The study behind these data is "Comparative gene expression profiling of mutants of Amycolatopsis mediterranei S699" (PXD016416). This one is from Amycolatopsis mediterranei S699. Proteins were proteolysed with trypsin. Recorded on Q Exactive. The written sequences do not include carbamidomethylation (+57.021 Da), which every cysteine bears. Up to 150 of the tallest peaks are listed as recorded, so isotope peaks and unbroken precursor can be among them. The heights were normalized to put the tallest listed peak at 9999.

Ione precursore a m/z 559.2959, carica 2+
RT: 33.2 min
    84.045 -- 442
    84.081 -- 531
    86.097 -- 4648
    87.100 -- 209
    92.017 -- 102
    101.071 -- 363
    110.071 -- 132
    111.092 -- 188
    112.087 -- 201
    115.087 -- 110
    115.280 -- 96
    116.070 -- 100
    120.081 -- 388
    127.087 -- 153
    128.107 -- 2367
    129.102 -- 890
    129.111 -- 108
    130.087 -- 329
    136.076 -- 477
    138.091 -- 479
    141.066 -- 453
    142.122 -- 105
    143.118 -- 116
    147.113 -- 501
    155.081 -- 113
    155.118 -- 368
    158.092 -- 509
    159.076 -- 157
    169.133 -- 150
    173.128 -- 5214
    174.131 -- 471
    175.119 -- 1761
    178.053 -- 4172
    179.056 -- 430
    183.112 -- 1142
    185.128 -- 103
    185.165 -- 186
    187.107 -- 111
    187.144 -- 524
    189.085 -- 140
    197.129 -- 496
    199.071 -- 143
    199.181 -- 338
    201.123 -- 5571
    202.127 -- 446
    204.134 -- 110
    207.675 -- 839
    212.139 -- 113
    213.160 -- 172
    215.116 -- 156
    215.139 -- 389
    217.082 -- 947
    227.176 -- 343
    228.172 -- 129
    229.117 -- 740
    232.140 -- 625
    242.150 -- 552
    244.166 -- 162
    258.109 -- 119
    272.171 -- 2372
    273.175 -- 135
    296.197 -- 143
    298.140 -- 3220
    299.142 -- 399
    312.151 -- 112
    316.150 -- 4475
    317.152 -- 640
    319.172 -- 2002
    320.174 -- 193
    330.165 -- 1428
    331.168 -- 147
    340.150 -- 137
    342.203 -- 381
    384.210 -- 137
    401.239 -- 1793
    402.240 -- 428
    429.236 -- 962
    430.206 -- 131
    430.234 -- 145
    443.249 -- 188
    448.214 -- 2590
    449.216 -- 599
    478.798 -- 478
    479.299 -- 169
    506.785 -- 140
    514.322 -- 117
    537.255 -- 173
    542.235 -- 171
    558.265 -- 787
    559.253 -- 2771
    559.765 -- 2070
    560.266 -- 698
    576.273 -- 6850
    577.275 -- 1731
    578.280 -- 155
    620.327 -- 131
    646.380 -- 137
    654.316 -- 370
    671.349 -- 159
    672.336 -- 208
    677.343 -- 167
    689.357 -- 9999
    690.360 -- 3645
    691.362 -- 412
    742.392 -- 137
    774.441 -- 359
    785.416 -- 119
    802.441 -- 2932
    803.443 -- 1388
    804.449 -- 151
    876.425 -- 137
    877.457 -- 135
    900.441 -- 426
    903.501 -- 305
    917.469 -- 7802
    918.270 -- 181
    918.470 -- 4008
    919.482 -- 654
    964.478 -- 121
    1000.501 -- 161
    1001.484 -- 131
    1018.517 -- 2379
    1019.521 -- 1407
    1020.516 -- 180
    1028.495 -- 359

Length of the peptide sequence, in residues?
Its length is 10 residues.

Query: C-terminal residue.
Arginine, symbol R.

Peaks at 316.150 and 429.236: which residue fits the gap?
The match is leucine or isoleucine (L/I): gap 113.086, residue mass 113.084.

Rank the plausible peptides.
VTDILQESGR
Confidence: 99%
Lower-ranked matches: none

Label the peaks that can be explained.
175.12	y(1)
232.14	y(2)
319.17	y(3)
448.21	y(4)
576.27	y(5)
689.36	y(6)
802.44	y(7)
917.47	y(8)
1018.52	y(9)
201.12	b(2)
316.15	b(3)
429.24	b(4)
158.09	y(1)-NH3
215.12	y(2)-NH3
430.21	y(4)-H2O
671.35	y(6)-H2O
672.34	y(6)-NH3
785.42	y(7)-NH3
900.44	y(8)-NH3
1000.50	y(9)-H2O
1001.48	y(9)-NH3
183.11	b(2)-H2O
298.14	b(3)-H2O
173.13	a(2)
401.24	a(4)
189.09	internal TD-CO
199.07	internal TD-H2O
199.18	internal IL-CO
217.08	internal TD
227.18	internal IL
229.12	internal DI
242.15	internal LQ
258.11	internal QE
330.17	internal TDI
342.20	internal DIL
443.25	internal TDIL
84.05	immonium E-H2O
86.10	immonium L/I
101.07	immonium Q
112.09	immonium R-NH3
87.10	immonium L/I isotope
174.13	a(2) isotope
202.13	b(2) isotope
299.14	b(3)-H2O isotope
317.15	b(3) isotope
320.17	y(3) isotope
331.17	internal TDI isotope
402.24	a(4) isotope
449.22	y(4) isotope
577.28	y(5) isotope
578.28	y(5) 2nd isotope
690.36	y(6) isotope
691.36	y(6) 2nd isotope
803.44	y(7) isotope
804.45	y(7) 2nd isotope
918.47	y(8) isotope
1019.52	y(9) isotope
1020.52	y(9) 2nd isotope

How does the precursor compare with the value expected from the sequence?
The computed m/z is 559.2960; the error is therefore -0.2 ppm.

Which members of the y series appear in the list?
y1, y2, y3, y4, y5, y6, y7, y8 and y9.

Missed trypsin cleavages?
No missed cleavages.